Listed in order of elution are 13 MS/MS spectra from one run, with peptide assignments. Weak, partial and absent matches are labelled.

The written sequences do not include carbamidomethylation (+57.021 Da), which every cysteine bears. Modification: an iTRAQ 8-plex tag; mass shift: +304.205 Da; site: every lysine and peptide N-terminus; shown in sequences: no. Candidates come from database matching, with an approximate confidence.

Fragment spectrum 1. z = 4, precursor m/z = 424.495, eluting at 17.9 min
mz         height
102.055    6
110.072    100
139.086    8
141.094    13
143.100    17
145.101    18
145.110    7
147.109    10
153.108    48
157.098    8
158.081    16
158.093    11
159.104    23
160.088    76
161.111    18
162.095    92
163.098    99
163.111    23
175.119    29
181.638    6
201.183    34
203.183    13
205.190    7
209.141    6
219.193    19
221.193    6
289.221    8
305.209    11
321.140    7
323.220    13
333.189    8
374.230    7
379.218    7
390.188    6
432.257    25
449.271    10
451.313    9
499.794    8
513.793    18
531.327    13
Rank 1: CKEHVVGTR with an M+1 precursor 99%
Chemical formula: C58[13C]14H124N22[15N]2O20S | Explained intensity: 25% | Bonds covered: 6 of 8 | From protein: Laminin subunit beta-2 (LAMB2, P55268) | Species: Homo sapiens | Order not fixed by the main ion series: C1-K2, G7-T8
Assigned peaks:
- imm(E), 102.06
- imm(H), 110.07
- y1-NH3, 158.09
- y1, 175.12
- y3, 333.19
- y4, 432.26
- b2 2+, 449.27
- b3 2+, 513.79
- y5, 531.33

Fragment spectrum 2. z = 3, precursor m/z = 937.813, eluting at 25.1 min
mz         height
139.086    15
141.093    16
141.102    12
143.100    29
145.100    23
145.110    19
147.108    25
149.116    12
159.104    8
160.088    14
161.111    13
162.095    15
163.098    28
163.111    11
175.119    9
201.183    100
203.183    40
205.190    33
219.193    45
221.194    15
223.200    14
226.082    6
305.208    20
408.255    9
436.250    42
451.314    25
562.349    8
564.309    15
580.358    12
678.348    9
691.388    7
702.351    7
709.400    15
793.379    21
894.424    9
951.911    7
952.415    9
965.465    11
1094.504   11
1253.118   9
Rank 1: MQNDTAENETTEKEEK with an M+2 precursor 95%
Chemical formula: C95[13C]21H193N30[15N]3O44S | Explained intensity: 26% | Bonds covered: 10 of 15 | From protein: Caldesmon (CALD1, Q05682) | Species: Homo sapiens | Order not fixed by the main ion series: N8-K13
Assigned peaks:
- a1, 408.26
- b1, 436.25
- y1, 451.31
- y2-H2O, 562.35
- b2, 564.31
- y2, 580.36
- b3, 678.35
- y3-H2O, 691.39
- y3, 709.40
- b4, 793.38
- b5, 894.42
- b6, 965.47
- b7, 1094.50

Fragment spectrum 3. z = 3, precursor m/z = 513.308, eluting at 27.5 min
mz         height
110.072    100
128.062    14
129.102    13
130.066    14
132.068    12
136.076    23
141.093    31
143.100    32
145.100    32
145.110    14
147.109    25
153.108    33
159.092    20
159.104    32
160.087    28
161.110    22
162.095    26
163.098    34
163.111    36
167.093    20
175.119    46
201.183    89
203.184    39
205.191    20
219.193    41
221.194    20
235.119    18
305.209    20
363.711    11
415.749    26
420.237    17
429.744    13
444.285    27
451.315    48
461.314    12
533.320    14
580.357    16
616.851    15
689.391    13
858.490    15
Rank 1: RPGGWVEK with an M+1 precursor 75%
Assigned peaks:
- imm(W), 159.09
- intact tag, 305.21
- b5 2+, 429.74
- y1, 451.32
- b1, 461.31
- y2, 580.36
- b5, 858.49

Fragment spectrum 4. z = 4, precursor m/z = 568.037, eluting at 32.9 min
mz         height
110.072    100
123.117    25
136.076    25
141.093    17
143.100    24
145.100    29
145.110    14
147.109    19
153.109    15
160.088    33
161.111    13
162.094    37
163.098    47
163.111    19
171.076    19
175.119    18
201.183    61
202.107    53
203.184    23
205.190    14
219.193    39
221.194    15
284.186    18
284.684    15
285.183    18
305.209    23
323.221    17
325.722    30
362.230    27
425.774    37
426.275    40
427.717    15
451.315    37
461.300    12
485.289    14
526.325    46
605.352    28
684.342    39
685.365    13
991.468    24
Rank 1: GVSGFP[Oxidation]GADGIP[Oxidation]GHP[Oxidation]GQGGPR 35%
Assigned peaks:
- imm(H), 110.07
- y1, 175.12
- intact tag, 305.21
- b1, 362.23
- b2, 461.30
- b4, 605.35
- y7, 684.34
- y10, 991.47

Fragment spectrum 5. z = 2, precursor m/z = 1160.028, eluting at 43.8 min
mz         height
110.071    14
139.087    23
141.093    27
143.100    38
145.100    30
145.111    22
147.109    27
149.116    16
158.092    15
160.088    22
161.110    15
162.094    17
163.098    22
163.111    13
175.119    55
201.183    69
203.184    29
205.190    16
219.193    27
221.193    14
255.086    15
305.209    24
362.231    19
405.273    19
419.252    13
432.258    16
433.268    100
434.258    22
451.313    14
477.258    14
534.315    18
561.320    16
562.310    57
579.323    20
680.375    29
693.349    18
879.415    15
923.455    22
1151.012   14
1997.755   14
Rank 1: QEMGEEEEENETFGLSR with an M+1 precursor 99%
Chemical formula: C88[13C]7H148N25[15N]O39S | Explained intensity: 44% | Bonds covered: 9 of 16 | From protein: Nexilin (NEXN, Q0ZGT2) | Species: Homo sapiens | Order not fixed by the main ion series: G4-E5, N10-E11, G14-S16
Assigned peaks:
- y1-NH3, 158.09
- y1, 175.12
- intact tag, 305.21
- a1, 405.27
- y4, 432.26
- b1, 433.27
- a2, 534.32
- y5-H2O, 561.32
- b2, 562.31
- y5, 579.32
- y6, 680.38
- b3, 693.35
- b5, 879.42
- y8, 923.46
- p-NH3 2+, 1151.01

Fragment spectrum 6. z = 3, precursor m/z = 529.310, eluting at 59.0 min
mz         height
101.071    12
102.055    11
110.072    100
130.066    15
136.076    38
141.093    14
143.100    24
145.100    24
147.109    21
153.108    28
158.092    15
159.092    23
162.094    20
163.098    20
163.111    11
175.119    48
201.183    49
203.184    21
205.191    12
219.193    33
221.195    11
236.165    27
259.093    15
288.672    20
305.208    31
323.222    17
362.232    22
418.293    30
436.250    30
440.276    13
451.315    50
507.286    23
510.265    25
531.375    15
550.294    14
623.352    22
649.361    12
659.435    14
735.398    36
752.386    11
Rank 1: RDGYLFQLLR with an M+1 precursor 45%
Assigned peaks:
- imm(Q), 101.07
- imm(Y), 136.08
- y1-NH3, 158.09
- y1, 175.12
- b2 2+, 288.67
- b8 2+, 649.36

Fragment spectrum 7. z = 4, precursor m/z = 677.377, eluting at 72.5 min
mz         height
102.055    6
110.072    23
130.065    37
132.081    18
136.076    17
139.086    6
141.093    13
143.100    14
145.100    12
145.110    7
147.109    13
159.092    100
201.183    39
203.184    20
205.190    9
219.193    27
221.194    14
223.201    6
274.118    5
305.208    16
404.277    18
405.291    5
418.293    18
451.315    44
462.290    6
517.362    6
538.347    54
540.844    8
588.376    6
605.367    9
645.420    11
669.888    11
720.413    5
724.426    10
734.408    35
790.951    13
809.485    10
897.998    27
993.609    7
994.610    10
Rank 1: LTEKEEEIVDWWSK with an M+2 precursor 99%
Chemical formula: C103[13C]21H194N27[15N]3O36 | Explained intensity: 50% | Bonds covered: 10 of 13 | From protein: Myoferlin (MYOF, Q9NZM1) | Species: Homo sapiens | Order not fixed by the main ion series: T2-K4, V9-D10
Assigned peaks:
- imm(E), 102.06
- imm(W), 159.09
- WS internal, 274.12
- intact tag, 305.21
- b1, 418.29
- y1, 451.32
- y2, 538.35
- b4 2+, 540.84
- b5 2+, 605.37
- b6 2+, 669.89
- y3, 724.43
- b7 2+, 734.41
- b8 2+, 790.95
- b10 2+, 898.00

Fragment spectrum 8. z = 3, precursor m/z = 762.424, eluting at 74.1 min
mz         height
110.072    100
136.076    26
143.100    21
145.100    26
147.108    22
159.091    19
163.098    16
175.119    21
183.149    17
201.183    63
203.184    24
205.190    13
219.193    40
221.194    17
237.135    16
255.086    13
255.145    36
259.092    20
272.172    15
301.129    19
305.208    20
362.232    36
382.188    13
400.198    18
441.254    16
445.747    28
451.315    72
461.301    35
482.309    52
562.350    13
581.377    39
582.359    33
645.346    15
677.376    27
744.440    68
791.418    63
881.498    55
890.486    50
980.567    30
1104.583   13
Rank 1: GVTDNVVDTVVHYVPLPR with an M+1 precursor 99%
Chemical formula: C96[13C]7H166N27[15N]O30 | Explained intensity: 60% | Bonds covered: 14 of 17 | From protein: Perilipin-1 (PLIN1, O60240) | Species: Homo sapiens | Order not fixed by the main ion series: V7-D8, T9-V10, P15-L16
Assigned peaks:
- imm(H), 110.07
- imm(Y), 136.08
- y1, 175.12
- VH internal, 237.14
- y2-NH3, 255.15
- y2, 272.17
- HY internal, 301.13
- b1, 362.23
- VHY internal, 400.20
- y7 2+, 441.25
- b2, 461.30
- y4, 482.31
- b3, 562.35
- y5, 581.38
- b4, 677.38
- y6, 744.44
- b5, 791.42
- y7, 881.50
- b6, 890.49
- y8, 980.57
- b8, 1104.58

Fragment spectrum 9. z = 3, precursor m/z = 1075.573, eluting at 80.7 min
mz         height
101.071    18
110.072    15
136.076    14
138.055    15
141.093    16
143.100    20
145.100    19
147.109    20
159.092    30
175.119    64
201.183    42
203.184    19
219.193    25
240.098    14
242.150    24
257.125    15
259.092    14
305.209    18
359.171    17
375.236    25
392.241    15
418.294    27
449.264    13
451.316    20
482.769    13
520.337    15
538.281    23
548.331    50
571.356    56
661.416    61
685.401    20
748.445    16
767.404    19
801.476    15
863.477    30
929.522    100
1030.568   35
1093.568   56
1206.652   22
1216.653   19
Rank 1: SGVISDTELQQALSNGTWTPFNPVTVR with an M+3 precursor 75% or SGVISDTELQQALSN[Deamidated]GTWTPFNPVTVR with an M+2 precursor 15%
From protein: Programmed cell death protein 6 (PDCD6, O75340) | Species: Homo sapiens
Assigned peaks under the best match:
- imm(Q), 101.07
- imm(W), 159.09
- y1, 175.12
- LQ internal, 242.15
- QQ internal, 257.13
- PFN internal, 359.17
- y3, 375.24
- b1, 392.24
- b2, 449.26
- a3, 520.34
- b3, 548.33
- y5, 571.36
- b4, 661.42
- y6, 685.40
- b5, 748.45
- b6, 863.48
- y8, 929.52
- y9, 1030.57
- b8, 1093.57
- b9, 1206.65
- y10, 1216.65

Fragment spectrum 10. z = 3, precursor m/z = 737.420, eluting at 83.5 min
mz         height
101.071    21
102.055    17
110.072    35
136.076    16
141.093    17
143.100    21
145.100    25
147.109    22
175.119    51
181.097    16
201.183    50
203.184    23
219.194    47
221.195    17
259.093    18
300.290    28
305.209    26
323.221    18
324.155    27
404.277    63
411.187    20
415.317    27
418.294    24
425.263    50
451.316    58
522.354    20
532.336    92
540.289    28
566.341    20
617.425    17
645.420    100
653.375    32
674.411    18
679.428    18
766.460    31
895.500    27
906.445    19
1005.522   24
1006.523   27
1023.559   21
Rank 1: VQLPTETLQELLDLHR with an M+1 precursor 99%
Chemical formula: C91[13C]7H165N26[15N]O30 | Explained intensity: 50% | Bonds covered: 10 of 15 | Order not fixed by the main ion series: P4-L8, L14-H15
Assigned peaks:
- imm(Q), 101.07
- imm(E), 102.06
- imm(H), 110.07
- y1, 175.12
- b1, 404.28
- y3, 425.26
- b2, 532.34
- y4, 540.29
- a3, 617.43
- b3, 645.42
- y5, 653.38
- y6, 766.46
- y7, 895.50
- y8-NH3, 1006.52
- y8, 1023.56

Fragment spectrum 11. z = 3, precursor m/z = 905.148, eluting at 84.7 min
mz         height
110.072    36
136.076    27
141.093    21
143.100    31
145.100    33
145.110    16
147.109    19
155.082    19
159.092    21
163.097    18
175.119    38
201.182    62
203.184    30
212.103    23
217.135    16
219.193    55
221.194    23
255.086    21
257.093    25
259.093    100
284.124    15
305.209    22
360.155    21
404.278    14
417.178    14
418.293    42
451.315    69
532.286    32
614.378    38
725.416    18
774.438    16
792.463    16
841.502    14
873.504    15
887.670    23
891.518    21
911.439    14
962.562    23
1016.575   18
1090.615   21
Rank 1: LSWTVAQGPFDSFMVQYK with an M+1 precursor 90%
Chemical formula: C113[13C]14H190N28[15N]2O33S | Explained intensity: 33% | Bonds covered: 7 of 17 | From protein: Tenascin-X (TNXB, P22105) | Species: Homo sapiens | Order not fixed by the main ion series: S2-V5, G8-M14, V15-Q16
Assigned peaks:
- imm(Y), 136.08
- imm(W), 159.09
- intact tag, 305.21
- PFD internal, 360.16
- b1, 418.29
- y1, 451.32
- y2, 614.38
- y3-NH3, 725.42
- b4-H2O, 774.44
- y4, 841.50
- b5-H2O, 873.50
- b5, 891.52
- b6, 962.56
- b7, 1090.62

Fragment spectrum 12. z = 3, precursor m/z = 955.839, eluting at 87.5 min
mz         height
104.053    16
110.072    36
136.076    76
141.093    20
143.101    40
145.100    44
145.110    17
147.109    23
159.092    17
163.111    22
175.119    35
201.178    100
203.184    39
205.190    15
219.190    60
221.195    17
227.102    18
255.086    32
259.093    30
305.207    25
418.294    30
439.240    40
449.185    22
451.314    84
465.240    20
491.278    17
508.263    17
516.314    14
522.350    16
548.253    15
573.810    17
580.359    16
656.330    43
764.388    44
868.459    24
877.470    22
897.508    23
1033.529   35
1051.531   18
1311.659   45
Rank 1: CLDAISSLLYLPPEQQTDDLLR with an M+1 precursor 90%
Chemical formula: C119[13C]7H206N31[15N]O41S | Explained intensity: 28% | Bonds covered: 7 of 21 | From protein: 26S proteasome non-ATPase regulatory subunit 5 (PSMD5, Q16401) | Species: Homo sapiens | Order not fixed by the main ion series: L2-A4, L8-L11, P12-D18, D19-L21
Assigned peaks:
- imm(Y), 136.08
- y1, 175.12
- b1, 465.24
- y4, 516.31
- y11 2+, 656.33
- b4, 764.39
- b5, 877.47
- b7-H2O, 1033.53
- b7, 1051.53
- y11, 1311.66

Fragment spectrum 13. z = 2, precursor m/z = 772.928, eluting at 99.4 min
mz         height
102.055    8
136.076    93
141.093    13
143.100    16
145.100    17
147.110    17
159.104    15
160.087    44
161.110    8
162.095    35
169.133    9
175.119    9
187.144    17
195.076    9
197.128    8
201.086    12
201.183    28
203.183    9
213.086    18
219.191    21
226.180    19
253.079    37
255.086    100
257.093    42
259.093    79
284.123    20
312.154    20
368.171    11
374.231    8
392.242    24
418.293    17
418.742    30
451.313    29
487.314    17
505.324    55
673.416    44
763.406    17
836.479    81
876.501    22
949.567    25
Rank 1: SIPAYLAETLY 99%
Chemical formula: C66[13C]7H113N14[15N]O21 | Explained intensity: 31% | Bonds covered: 5 of 10 | From protein: Annexin A5 (ANXA5, P08758) | Species: Homo sapiens | Order not fixed by the main ion series: P3-A4, A7-Y11
Assigned peaks:
- imm(E), 102.06
- imm(Y), 136.08
- b1, 392.24
- b2-H2O, 487.31
- b2, 505.32
- b4, 673.42
- b5, 836.48
- b6, 949.57

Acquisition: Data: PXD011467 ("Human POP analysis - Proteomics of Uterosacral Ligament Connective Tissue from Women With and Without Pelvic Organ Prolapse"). Organism of origin: Homo sapiens. The sample: material: uterosacral ligament connective tissue. The protease here was trypsin. The data come from Q Exactive.